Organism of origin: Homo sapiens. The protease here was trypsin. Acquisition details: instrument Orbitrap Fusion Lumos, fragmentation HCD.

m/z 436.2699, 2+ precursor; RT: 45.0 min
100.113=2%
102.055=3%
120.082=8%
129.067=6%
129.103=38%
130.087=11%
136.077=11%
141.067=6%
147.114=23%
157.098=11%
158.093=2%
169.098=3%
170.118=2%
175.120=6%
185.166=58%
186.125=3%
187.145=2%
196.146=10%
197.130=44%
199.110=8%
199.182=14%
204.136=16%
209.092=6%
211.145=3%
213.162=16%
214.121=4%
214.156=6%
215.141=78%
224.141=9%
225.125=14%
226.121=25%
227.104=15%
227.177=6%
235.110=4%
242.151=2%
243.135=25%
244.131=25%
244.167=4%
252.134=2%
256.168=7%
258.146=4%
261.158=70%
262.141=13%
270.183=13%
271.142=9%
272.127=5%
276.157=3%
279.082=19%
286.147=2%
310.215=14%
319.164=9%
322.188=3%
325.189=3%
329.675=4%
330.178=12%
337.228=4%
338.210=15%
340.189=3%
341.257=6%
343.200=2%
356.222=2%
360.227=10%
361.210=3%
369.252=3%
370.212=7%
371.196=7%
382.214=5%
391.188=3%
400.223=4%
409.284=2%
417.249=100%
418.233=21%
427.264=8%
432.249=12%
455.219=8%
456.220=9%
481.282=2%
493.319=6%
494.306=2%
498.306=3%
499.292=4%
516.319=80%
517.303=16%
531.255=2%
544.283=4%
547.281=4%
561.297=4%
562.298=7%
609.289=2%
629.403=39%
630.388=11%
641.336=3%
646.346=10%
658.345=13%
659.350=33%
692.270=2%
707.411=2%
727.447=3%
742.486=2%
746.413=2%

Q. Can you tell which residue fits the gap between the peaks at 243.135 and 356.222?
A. The spacing of 113.087 matches leucine or isoleucine (L/I), whose residue mass is 113.084.

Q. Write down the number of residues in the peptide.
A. 8 residues in total.

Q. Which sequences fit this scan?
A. Q(deam)LIVGVNK
Probability correct: 98%
Close rivals: n/a

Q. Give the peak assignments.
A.
- 102.055: a1
- 129.103: y1-H2O
- 130.087: y1-NH3
- 147.114: y1
- 157.098: internal-VG
- 185.166: internal-IV-CO
- 186.125: internal-VN-CO
- 199.182: internal-LI-CO
- 213.162: internal-IV
- 214.121: internal-VN
- 215.141: a2
- 225.125: b2-H2O
- 227.177: internal-LI
- 243.135: b2
- 244.131: y2-NH3
- 256.168: internal-VGV
- 261.158: y2
- 270.183: internal-IVG
- 271.142: internal-GVN
- 338.210: b3-H2O
- 343.200: y3-NH3
- 356.222: b3
- 360.227: y3
- 369.252: internal-IVGV
- 370.212: internal-VGVN
- 400.223: y4-NH3
- 417.249: y4
- 427.264: parent-H2O²⁺
- 494.306: b5-H2O
- 499.292: y5-NH3
- 516.319: y5
- 629.403: y6
- 707.411: b7-H2O
- 742.486: y7

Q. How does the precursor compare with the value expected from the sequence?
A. That is an error of +8.9 ppm, since the calculated m/z is 436.2660.

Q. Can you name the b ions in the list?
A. b2 and b3.

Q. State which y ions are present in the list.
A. y1, y2, y3, y4, y5, y6 and y7.